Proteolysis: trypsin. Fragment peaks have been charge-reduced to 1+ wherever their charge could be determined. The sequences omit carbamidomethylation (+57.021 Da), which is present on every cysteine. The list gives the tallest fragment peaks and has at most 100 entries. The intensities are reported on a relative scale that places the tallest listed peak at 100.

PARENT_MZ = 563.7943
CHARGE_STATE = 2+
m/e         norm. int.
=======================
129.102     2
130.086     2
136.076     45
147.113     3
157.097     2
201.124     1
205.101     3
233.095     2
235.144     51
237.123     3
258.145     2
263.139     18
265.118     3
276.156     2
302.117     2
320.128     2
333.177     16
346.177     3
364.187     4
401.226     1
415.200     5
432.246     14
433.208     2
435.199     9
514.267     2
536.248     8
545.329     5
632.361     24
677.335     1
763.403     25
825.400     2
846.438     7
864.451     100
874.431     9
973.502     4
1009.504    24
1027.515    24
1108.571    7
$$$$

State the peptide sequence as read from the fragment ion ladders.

The neutral mass is 1125.574 Da for the 2+ precursor at m/z 563.7943.

Stepping through the y ions from the C-terminus, beginning from water plus a proton (19.018):
y1 147.113: +128.095 = K
y2 276.156: +129.043 = E
y3 333.177: +57.021 = G
y4 432.246: +99.069 = V
y5 545.329: +113.083 = L/I
y6 632.361: +87.032 = S
y7 763.403: +131.042 = M
y8 864.451: +101.048 = T
y9 1027.515: +163.064 = Y
Interval from the last y ion to the full peptide (MH+): 99.07 = V

Starting from a proton (1.007), the b series reads from the N-terminus:
b2 263.139: +262.132 = possibly V + Y
b3 364.187: +101.048 = T

The matched sequence, VYTMSIVGEK, has a theoretical mass of 1125.574 Da. Telling L from I takes more than these masses.

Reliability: 99%
Explained peaks:
129.102,y1-H2O
130.086,y1-NH3
136.076,imm. Y
147.113,y1
157.097,internal-VG
201.124,internal-SI
205.101,internal-TM-CO
233.095,internal-TM
235.144,a2
237.123,internal-YT-CO
258.145,y2-H2O
263.139,b2
265.118,internal-YT
276.156,y2
302.117,internal-TMS-H2O
320.128,internal-TMS
333.177,y3
346.177,b3-H2O
364.187,b3
432.246,y4
545.329,y5
632.361,y6
677.335,b6-H2O
763.403,y7
846.438,y8-H2O
864.451,y8
1009.504,y9-H2O
1027.515,y9